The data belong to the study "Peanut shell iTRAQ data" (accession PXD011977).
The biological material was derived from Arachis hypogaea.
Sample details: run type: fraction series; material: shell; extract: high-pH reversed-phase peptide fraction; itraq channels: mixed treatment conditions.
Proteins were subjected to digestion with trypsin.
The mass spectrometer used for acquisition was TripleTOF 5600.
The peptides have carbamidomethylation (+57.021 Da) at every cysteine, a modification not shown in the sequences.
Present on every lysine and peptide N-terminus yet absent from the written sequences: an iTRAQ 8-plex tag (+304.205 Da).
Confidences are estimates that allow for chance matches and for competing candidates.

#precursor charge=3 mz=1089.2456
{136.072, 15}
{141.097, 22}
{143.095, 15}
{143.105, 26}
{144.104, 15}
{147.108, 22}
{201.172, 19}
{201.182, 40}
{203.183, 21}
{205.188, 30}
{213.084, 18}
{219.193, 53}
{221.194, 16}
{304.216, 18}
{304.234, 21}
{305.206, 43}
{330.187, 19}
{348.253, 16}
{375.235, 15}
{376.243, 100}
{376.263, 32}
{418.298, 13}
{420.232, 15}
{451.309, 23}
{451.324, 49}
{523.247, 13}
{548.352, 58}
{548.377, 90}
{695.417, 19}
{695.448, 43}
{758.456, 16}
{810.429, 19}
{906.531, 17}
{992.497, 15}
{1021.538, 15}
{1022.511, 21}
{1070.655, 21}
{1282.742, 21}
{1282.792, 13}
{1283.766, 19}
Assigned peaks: 451.324 = y1 +K, 548.377 = y2 +P, 695.448 = y3 +F, 1070.655 = y6 +LYV, 1282.742 = y8 +PD, 376.243 = b1 +A, 992.497 = b12++, 348.253 = a1, 1022.511 = internal PDFKDD
Sequences that fit:
- APM[Oxidation]IDNPDFKDDPDLYVFPK, 0.90
Monoisotopic mass: 3264.7145 Da; Precursor error: +0.1 ppm; Share of listed intensity explained: 35%